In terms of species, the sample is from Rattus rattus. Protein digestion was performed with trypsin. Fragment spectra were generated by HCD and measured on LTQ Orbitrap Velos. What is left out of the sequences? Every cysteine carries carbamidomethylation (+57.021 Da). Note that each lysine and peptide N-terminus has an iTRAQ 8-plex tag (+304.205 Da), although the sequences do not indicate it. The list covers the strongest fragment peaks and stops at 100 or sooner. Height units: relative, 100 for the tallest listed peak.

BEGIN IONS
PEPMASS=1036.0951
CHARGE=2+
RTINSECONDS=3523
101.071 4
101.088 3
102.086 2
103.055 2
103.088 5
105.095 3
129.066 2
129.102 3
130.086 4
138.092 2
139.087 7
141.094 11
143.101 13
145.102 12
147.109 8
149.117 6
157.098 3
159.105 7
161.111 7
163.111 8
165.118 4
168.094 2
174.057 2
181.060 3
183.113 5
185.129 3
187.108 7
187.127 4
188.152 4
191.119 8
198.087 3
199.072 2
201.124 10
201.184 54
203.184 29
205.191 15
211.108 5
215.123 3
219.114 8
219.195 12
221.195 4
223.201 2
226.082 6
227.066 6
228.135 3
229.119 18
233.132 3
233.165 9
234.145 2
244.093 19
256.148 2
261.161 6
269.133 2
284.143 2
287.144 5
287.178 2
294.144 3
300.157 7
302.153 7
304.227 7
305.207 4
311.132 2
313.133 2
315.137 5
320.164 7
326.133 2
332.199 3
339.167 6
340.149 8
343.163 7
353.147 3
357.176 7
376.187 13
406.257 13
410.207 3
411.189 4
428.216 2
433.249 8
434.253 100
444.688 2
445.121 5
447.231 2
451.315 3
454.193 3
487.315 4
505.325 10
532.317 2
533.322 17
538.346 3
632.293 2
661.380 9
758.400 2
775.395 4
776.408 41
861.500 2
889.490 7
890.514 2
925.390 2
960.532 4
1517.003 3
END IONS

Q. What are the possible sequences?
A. EVQDLAFLDVVSK (99%)

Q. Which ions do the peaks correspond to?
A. imm Q = 101.071; int. DLA = 300.157; tag ion = 305.207; int. LAF = 332.199; int. VQD = 343.163; int. QDL = 357.176; int. FLD = 376.187; a1 = 406.257; int. QDLA = 428.216; b1 = 434.253; y1 = 451.315; a2 = 505.325; b2 = 533.322; y2 = 538.346; b3 = 661.380; b4-H2O = 758.400; b4 = 776.408; a5 = 861.500; b5 = 889.490; b6 = 960.532

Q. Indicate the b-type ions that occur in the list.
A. b1, b2, b3, b4, b5 and b6.